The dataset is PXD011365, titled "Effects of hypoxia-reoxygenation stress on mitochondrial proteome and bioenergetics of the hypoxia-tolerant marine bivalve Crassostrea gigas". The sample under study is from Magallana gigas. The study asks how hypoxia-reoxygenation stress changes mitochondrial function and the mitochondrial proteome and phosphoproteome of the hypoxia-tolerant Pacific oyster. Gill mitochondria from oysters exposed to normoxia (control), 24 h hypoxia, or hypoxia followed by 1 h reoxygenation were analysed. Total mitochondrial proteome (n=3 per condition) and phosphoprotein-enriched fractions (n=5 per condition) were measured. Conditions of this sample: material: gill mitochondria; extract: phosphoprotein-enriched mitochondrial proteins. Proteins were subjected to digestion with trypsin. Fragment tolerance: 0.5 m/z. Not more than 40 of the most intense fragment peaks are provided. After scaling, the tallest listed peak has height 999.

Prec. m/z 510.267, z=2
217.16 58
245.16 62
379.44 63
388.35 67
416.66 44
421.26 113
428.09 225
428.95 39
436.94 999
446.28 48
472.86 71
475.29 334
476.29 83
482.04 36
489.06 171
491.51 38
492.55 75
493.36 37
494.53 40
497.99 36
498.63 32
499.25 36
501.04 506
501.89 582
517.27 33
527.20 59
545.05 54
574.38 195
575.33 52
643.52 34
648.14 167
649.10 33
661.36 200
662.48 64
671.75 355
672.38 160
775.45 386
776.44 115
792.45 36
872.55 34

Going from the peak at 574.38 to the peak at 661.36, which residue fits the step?
Gap 86.98: serine (S), residue mass 87.03.

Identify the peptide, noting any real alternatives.
FPNSVSNVR, confident

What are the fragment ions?
217.16 (a2), 245.16 (b2), 428.09 (b4-H2O or y8-H2O++), 436.94 (y8++), 446.28 (b4), 475.29 (y4), 476.29 (y4 iso1), 501.04 (precursor-H2O++), 517.27 (a5), 527.20 (b5-H2O), 574.38 (y5), 575.33 (y5 iso1), 661.36 (y6), 662.48 (y6 iso1), 775.45 (y7), 776.44 (y7 iso1), 872.55 (y8)

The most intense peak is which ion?
At m/z 436.94 the ion is y8++, which denotes the last 8 residues (PNSVSNVR), charge 2+.

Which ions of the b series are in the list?
b2 and b4.

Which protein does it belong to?
(S)-3-amino-2-methylpropionate transaminase (CGI_10025808, K1QXS3), residues 368 to 376 (shared; other genes: 1).